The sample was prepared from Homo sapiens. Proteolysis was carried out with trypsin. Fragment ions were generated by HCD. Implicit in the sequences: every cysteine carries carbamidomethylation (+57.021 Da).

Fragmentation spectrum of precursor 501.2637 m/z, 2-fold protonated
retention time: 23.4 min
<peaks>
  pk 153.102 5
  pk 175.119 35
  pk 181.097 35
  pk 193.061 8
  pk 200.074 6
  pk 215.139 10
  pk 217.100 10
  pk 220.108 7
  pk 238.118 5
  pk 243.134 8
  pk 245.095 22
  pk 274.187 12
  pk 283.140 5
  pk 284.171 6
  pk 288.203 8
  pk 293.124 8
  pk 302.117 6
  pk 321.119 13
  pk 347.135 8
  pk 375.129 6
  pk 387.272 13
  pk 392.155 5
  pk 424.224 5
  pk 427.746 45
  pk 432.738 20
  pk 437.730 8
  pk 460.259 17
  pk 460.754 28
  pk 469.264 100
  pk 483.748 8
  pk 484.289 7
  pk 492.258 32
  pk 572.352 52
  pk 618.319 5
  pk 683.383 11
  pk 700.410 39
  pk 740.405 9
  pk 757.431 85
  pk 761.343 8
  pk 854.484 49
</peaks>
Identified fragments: 175.119 y1 +R, 274.187 y2 +V, 387.272 y3 +L, 572.352 y5 +AN, 700.410 y6 +Q, 757.431 y7 +G, 854.484 y8 +P, 427.746 y8++, 245.095 b2 +M[Oxidation]P, 302.117 b3 +G, 484.289 y4-NH3, 683.383 y6-NH3, 740.405 y7-NH3, 181.097 b2-CH4SO, 238.118 b3-CH4SO, 217.100 a2, 469.264 precursor-CH4SO++, 492.258 precursor-H2O++, 283.140 int(PGQ)
Interpretation: M[Oxidation]PGQANLVR
Confidence in the match: 0.99
Elemental formula: C41H72N14O13S
Theoretical neutral mass: 1000.5124 Da
Precursor mass error: +0.4 ppm
Explained intensity: 74%
Protein: Rho GTPase-activating protein 22 (ARHGAP22, Q7Z5H3)
Protein positions: 196-204
Neutral mass: 1000.513 Da
Residues the ladder does not order: A5-N6